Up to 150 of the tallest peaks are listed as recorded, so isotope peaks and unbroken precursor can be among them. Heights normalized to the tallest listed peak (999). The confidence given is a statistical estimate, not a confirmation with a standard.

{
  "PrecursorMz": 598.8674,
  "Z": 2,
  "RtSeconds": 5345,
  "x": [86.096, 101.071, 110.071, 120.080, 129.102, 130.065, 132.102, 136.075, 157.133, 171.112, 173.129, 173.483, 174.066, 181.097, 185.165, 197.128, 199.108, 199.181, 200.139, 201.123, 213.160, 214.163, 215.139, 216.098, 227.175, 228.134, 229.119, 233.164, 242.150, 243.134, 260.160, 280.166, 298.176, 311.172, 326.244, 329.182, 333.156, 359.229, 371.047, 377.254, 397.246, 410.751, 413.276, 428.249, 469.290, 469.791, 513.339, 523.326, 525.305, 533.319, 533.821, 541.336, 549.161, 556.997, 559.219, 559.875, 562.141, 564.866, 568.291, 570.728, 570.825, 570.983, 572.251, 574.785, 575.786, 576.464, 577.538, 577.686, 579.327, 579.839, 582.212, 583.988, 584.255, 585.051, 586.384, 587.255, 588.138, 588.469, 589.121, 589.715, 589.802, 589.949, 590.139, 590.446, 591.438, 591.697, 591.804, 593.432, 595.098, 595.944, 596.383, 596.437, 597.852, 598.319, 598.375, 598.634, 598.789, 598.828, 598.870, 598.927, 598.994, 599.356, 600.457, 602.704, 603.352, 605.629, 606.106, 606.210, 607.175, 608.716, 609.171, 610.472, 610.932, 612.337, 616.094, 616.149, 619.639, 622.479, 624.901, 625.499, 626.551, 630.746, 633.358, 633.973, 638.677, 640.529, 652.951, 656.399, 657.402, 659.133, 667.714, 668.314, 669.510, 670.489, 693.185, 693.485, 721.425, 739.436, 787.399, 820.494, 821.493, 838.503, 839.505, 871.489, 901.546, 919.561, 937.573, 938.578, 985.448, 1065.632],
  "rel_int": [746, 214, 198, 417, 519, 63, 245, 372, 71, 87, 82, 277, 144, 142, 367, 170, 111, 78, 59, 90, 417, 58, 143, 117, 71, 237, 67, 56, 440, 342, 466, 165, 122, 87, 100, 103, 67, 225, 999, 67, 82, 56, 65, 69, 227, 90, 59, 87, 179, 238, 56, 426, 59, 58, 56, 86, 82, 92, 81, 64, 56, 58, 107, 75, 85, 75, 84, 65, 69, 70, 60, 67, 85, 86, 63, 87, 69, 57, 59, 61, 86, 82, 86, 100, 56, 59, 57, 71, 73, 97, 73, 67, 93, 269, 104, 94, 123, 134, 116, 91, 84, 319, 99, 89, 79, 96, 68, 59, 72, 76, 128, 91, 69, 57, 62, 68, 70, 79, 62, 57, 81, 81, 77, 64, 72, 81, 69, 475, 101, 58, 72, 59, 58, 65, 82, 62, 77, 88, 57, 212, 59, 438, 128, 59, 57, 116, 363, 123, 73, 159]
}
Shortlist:
* VLLSQPTVVQL, near certain, 99%
Formula: C55H97N13O16
Theoretical neutral mass: 1195.7176 Da
Intensity explained: 38%
Backbone bonds with an ion: 8 of 10
Protein: Cyclic AMP-dependent transcription factor ATF-6 alpha (ATF6, P18850)
Position in protein: 233-243
Protein's organism: Homo sapiens
Stretches of unproven order: V1-L2, P6-T7
Fragment assignments:
imm(L/I)	86.096
imm(Q)	101.071
y1	132.102
a2	185.165
b2	213.160
b2 isotope	214.163
y2-H2O	242.150
y2-NH3	243.134
y2	260.160
PTV-H2O internal	280.166
PTV internal	298.176
LSQ-H2O internal	311.172
b3	326.244
LSQ internal	329.182
y3	359.229
PTVV internal	397.246
b4	413.276
TVVQ internal	428.249
a5	513.339
b5-H2O	523.326
PTVVQ internal	525.305
b5	541.336
p++	598.870
y6	656.399
y6 isotope	657.402
b7-H2O	721.425
b7	739.436
b8-H2O	820.494
b8-H2O isotope	821.493
b8	838.503
b8 isotope	839.505
y8	871.489
b9-H2O	919.561
b9	937.573
b9 isotope	938.578
b10	1065.632

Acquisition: Organism(s): Homo sapiens. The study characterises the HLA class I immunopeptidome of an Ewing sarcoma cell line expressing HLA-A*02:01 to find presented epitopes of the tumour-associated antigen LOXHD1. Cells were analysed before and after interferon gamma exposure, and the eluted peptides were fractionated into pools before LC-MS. Conditions of this sample: run type: fraction series; strain: SK-N-MC expressing HLA-A*02:01; material: cells; health: Ewing sarcoma; treatment: interferon gamma; dose: 100 IU/mL; time: 24 h; extract: HLA class I peptides (bb7.2 immunoprecipitation); fraction: 4. A protease was not used on the sample before the peptides were measured. The mass spectrometer used was Orbitrap Fusion, with HCD as the fragmentation method.